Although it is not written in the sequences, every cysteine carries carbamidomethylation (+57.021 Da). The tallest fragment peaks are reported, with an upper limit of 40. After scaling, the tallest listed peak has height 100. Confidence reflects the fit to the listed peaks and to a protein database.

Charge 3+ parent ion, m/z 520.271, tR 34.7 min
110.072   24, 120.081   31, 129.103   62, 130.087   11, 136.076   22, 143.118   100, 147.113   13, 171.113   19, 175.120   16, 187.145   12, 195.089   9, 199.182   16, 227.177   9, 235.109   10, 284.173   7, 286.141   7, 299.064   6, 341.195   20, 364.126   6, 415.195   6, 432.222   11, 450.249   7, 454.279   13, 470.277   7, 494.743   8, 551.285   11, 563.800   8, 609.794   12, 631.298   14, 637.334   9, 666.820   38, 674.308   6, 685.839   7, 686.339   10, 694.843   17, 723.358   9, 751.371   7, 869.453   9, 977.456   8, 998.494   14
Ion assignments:
| m/z | ion |
|---|---|
| 175.120 | y1 +R |
| 674.308 | y6 |
| 494.743 | y9^2 +ASR |
| 551.285 | y10^2 +I |
| 631.298 | y11^2 +C |
| 666.820 | y12^2 +A |
| 723.358 | y13^2 +L |
| 227.177 | b2 +LL |
| 199.182 | a2 |
Shortlist:
- LLACIASRPGQCGR: near certain, 98%
Molecular formula: C63H111N23O19S2; Bonds covered: 7 of 13; Protein: Small ribosomal subunit protein eS8 (RPS8, P62241); Protein positions: 171-184; Organism: Homo sapiens; Observed mass: 1557.791 Da

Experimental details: The biological material was derived from Homo sapiens. Experimental condition: strain: HEK293T; material: cells; genotype: overexpression of Flag-tagged human RIPK1; treatment: anti-Flag pull-down of Flag-RIPK1; extract: anti-Flag immunoprecipitate, in-gel tryptic digest. Digestion: trypsin. Fragmentation: HCD; instrument: Orbitrap Fusion.